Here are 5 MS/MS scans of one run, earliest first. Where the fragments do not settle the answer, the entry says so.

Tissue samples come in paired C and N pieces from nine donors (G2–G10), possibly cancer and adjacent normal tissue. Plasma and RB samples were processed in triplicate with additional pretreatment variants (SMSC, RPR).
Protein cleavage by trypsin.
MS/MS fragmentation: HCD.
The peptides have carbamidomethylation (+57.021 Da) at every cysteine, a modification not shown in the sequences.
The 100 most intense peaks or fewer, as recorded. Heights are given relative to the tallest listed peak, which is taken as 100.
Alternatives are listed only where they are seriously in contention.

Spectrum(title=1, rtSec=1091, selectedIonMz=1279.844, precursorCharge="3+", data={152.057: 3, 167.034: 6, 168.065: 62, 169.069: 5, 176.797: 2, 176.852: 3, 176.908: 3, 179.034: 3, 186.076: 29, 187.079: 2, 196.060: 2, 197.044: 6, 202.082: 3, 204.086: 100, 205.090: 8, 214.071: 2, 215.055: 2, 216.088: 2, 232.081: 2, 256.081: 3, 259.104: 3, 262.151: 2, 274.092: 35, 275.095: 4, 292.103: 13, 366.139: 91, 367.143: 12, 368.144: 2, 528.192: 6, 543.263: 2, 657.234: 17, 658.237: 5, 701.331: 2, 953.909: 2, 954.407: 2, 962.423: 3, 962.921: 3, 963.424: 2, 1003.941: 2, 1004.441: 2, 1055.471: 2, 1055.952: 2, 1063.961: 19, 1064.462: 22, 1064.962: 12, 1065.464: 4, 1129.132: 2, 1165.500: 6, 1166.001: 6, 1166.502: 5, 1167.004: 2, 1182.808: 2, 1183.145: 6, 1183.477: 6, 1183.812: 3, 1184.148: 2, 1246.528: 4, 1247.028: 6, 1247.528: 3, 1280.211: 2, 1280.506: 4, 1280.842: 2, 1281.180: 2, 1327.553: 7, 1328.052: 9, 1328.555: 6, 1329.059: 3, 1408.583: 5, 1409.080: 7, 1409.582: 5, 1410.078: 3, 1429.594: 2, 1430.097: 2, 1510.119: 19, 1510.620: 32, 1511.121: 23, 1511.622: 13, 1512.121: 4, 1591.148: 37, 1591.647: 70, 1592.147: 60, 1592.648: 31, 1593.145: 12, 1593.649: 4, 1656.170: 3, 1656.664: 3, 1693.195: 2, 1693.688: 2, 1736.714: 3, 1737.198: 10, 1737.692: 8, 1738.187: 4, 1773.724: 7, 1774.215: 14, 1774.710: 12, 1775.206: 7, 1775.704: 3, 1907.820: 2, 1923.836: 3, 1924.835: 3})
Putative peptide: NSGLYTCQAN(HexNAc4Hex5NeuAc1)NSASGHSR - very likely, 90%
Mods: an N-glycan of composition HexNAc4Hex5NeuAc1 on N10
Theoretical neutral mass: 3836.5060 Da
Residues whose order the peaks leave open: N1-S2, L4-N11, S12-A13, S14-H16, S17-R18
Peak labels:
168.065: HexNAc-2H2O
169.069: HexNAc-2H2O+i
186.076: HexNAc-H2O
187.079: HexNAc-H2O+i
202.082: b2
204.086: HexNAc
205.090: HexNAc+i
259.104: b3
262.151: y2
274.092: NeuAc-H2O
275.095: NeuAc-H2O+i
292.103: NeuAc
366.139: HexHexNAc
367.143: HexHexNAc+i
368.144: HexHexNAc+2i
528.192: Hex2HexNAc
543.263: y5
657.234: HexHexNAcNeuAc
658.237: HexHexNAcNeuAc+i
701.331: y7
962.423: Y0²⁺
962.921: Y0²⁺+i
963.424: Y0²⁺+2i
1063.961: Y1²⁺
1064.462: Y1²⁺+i
1064.962: Y1²⁺+2i
1065.464: Y1²⁺+3i
1165.500: Y2²⁺
1166.001: Y2²⁺+i
1166.502: Y2²⁺+2i
1167.004: Y2²⁺+3i
1246.528: Y3²⁺
1247.028: Y3²⁺+i
1247.528: Y3²⁺+2i
1327.553: Y4²⁺
1328.052: Y4²⁺+i
1328.555: Y4²⁺+2i
1329.059: Y4²⁺+3i
1408.583: Y5²⁺
1409.080: Y5²⁺+i
1409.582: Y5²⁺+2i
1410.078: Y5²⁺+3i
1923.836: Y0
1924.835: Y0+i

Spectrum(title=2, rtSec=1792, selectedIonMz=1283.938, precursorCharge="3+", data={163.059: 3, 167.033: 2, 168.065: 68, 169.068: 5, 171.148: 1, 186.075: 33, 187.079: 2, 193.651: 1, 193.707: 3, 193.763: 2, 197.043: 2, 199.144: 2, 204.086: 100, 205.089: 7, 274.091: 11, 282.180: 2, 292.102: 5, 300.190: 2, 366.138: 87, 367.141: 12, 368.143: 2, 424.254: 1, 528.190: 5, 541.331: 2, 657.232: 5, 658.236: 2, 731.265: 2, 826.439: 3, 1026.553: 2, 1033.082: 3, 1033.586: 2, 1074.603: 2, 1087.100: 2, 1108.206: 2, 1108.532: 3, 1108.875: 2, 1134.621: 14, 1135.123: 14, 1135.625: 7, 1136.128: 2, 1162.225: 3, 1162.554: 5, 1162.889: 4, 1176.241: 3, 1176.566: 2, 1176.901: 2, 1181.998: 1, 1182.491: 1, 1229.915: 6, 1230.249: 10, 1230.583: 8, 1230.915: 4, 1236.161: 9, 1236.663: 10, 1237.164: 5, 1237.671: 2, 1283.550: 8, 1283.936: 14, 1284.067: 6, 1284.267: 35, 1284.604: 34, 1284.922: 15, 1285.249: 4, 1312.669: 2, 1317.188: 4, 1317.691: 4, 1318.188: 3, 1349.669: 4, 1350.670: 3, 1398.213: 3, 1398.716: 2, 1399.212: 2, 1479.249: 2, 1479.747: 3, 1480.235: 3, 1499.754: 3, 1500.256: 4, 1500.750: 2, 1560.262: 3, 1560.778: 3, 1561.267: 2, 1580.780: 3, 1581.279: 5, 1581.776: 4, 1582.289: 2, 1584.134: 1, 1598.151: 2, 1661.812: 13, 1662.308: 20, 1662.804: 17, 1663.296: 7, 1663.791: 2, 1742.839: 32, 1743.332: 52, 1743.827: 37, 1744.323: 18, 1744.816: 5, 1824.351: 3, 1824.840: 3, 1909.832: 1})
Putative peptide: VVTVAALGTNISIHKDEIGK plus an N-glycan near 1785 Da; its composition is open - very likely, 90%
Peak labels:
168.065: HexNAc-2H2O
169.068: HexNAc-2H2O+i
171.148: a2
186.075: HexNAc-H2O
187.079: HexNAc-H2O+i
199.144: b2
204.086: HexNAc
205.089: HexNAc+i
282.180: b3-H2O
300.190: b3
366.138: HexHexNAc
367.141: HexHexNAc+i
368.143: HexHexNAc+2i
528.190: Hex2HexNAc
541.331: b6
826.439: y7
1026.553: y9
1033.082: Y0²⁺
1033.586: Y0²⁺+i
1134.621: Y1²⁺
1135.123: Y1²⁺+i
1135.625: Y1²⁺+2i
1136.128: Y1²⁺+3i
1236.161: Y2²⁺
1236.663: Y2²⁺+i
1237.164: Y2²⁺+2i
1237.671: Y2²⁺+3i
1283.936: precursor³⁺
1284.267: precursor³⁺+i
1284.604: precursor³⁺+2i
1317.188: Y3²⁺
1317.691: Y3²⁺+i
1318.188: Y3²⁺+2i
1398.213: Y4²⁺
1398.716: Y4²⁺+i
1399.212: Y4²⁺+2i
1479.249: Y5²⁺
1479.747: Y5²⁺+i

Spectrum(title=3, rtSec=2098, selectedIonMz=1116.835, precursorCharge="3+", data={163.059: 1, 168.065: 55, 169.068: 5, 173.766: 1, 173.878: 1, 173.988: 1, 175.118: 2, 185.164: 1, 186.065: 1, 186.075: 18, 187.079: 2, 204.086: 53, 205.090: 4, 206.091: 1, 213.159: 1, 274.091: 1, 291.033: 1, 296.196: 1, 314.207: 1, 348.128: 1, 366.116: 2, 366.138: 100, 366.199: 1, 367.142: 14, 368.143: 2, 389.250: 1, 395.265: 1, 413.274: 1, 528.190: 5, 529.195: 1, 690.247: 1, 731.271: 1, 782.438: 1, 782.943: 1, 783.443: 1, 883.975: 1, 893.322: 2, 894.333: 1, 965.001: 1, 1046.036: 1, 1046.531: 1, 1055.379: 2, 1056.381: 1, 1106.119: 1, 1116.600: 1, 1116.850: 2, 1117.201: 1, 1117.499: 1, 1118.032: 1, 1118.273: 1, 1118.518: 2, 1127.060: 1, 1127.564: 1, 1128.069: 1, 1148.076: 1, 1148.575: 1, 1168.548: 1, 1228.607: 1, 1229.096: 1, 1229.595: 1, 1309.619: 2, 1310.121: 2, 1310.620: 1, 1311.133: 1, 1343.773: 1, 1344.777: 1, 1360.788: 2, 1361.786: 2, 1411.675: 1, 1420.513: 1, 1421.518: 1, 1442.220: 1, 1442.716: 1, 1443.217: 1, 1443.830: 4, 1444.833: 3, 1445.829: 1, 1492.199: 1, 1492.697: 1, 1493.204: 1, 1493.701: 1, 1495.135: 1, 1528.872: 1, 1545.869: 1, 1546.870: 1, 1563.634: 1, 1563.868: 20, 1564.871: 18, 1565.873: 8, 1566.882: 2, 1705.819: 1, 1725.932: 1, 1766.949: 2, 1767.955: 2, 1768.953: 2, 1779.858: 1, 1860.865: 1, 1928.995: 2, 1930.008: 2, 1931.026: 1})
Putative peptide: unidentified

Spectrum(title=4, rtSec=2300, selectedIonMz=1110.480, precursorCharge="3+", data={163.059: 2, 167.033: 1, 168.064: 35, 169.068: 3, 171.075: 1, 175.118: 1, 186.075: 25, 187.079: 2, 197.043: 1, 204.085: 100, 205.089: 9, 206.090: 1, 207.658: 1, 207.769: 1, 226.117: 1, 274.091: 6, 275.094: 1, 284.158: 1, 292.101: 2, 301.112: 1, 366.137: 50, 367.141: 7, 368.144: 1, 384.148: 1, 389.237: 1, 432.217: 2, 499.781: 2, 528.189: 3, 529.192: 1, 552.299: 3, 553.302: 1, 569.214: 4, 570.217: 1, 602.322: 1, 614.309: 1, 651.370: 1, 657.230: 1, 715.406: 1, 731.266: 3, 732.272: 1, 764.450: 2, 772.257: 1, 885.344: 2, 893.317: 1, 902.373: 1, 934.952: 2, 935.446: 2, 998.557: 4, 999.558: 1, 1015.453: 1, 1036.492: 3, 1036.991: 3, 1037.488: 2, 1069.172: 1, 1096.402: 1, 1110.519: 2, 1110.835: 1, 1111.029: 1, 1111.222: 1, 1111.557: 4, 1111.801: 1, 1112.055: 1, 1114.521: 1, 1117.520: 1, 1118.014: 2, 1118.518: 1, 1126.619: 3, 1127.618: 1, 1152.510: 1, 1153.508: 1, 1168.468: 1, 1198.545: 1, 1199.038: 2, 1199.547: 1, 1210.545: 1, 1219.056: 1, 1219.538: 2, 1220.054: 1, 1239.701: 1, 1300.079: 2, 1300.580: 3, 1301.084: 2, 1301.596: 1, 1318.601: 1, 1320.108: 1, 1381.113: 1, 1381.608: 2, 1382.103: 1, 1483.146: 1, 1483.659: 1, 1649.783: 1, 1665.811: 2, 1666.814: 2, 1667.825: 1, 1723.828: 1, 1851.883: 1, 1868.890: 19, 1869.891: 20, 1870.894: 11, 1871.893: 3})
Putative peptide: DNATEEEILVYLEK with an N-glycan of about 1664 Da, composition not settled - very likely, 90%
Peak labels:
168.064: HexNAc-2H2O
169.068: HexNAc-2H2O+i
186.075: HexNAc-H2O
187.079: HexNAc-H2O+i
204.085: HexNAc
205.089: HexNAc+i
206.090: HexNAc+2i
366.137: HexHexNAc
367.141: HexHexNAc+i
368.144: HexHexNAc+2i
384.148: b4-H2O
528.189: Hex2HexNAc
529.192: Hex2HexNAc+i
552.299: y4
553.302: y4+i
651.370: y5
764.450: y6
772.257: b7-NH3
885.344: b8-NH3
934.952: Y1²⁺
935.446: Y1²⁺+i
1036.492: Y2²⁺
1036.991: Y2²⁺+i
1037.488: Y2²⁺+2i
1665.811: Y0
1666.814: Y0+i
1667.825: Y0+2i
1868.890: Y1
1869.891: Y1+i
1870.894: Y1+2i
1871.893: Y1+3i

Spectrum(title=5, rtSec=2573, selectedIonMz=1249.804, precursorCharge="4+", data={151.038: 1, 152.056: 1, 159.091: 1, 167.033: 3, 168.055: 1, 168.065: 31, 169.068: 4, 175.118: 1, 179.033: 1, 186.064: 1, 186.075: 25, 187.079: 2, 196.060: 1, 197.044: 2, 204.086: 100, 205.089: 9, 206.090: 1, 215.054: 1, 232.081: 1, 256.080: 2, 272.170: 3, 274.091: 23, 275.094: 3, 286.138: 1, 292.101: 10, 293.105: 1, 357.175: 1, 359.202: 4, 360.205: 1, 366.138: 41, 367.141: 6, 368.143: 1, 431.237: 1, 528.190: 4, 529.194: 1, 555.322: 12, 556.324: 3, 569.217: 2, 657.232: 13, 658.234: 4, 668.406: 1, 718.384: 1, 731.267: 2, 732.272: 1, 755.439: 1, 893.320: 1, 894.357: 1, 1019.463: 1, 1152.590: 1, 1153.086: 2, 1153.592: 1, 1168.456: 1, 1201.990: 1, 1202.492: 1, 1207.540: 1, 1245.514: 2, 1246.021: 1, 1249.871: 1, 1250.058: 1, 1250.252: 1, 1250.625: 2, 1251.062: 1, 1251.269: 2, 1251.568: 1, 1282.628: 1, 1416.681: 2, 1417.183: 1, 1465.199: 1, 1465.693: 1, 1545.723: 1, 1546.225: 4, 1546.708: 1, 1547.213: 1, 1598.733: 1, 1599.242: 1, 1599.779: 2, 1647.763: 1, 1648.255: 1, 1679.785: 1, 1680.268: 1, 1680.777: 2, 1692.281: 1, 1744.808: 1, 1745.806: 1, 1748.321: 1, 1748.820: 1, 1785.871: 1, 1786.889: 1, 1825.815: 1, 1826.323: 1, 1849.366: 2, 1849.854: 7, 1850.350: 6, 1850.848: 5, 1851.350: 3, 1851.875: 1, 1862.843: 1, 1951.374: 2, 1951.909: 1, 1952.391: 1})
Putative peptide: unknown